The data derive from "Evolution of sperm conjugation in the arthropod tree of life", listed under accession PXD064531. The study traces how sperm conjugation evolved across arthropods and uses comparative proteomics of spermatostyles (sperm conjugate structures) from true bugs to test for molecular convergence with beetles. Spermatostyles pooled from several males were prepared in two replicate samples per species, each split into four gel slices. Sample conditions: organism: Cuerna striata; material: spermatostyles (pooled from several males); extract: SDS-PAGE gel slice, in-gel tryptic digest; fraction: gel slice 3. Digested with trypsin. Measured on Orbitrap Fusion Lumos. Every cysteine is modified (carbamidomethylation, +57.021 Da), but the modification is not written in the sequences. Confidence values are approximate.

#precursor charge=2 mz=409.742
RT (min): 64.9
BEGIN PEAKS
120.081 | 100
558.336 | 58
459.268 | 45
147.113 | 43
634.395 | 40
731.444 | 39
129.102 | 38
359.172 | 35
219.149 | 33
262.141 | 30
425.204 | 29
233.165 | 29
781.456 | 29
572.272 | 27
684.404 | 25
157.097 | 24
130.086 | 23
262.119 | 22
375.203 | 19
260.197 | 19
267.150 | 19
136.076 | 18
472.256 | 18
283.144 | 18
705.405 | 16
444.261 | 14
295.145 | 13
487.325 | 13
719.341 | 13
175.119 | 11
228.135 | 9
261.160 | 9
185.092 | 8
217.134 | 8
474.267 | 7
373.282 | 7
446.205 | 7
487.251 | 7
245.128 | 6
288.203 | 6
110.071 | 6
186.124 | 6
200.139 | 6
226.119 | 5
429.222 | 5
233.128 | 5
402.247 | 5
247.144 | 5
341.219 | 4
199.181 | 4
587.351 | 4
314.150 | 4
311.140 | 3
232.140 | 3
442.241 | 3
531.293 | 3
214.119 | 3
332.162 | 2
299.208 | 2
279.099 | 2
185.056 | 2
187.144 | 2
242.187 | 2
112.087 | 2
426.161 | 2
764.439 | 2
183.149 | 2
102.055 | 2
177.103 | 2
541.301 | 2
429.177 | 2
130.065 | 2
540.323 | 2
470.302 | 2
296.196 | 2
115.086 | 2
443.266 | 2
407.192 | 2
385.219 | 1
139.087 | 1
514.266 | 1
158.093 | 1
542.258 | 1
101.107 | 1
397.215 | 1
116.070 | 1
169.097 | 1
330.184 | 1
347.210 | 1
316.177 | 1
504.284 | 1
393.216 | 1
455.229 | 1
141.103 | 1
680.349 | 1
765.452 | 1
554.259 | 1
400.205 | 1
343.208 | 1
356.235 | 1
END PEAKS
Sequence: SPFNILK (confidence 99%)
Modified residues: none
Theoretical neutral mass: 817.4698 Da
Share of listed intensity explained: 42%
Bonds covered: 6 of 6
Precursor neutral mass: 817.469 Da
Stretches of unproven order: none
Assigned peaks:
* 147.113 = y1
* 260.197 = y2
* 373.282 = y3
* 487.325 = y4
* 634.395 = y5
* 731.444 = y6
* 185.092 = b2
* 332.162 = b3
* 446.205 = b4
* 129.102 = y1-H2O
* 130.086 = y1-NH3
* 242.187 = y2-H2O
* 470.302 = y4-NH3
* 314.150 = b3-H2O
* 429.177 = b4-NH3
* 542.258 = b5-NH3
* 157.097 = a2
* 341.219 = int NIL
* 359.172 = int PFN
* 375.203 = int FNI
* 472.256 = int PFNI
* 101.107 = K immonium
* 120.081 = F immonium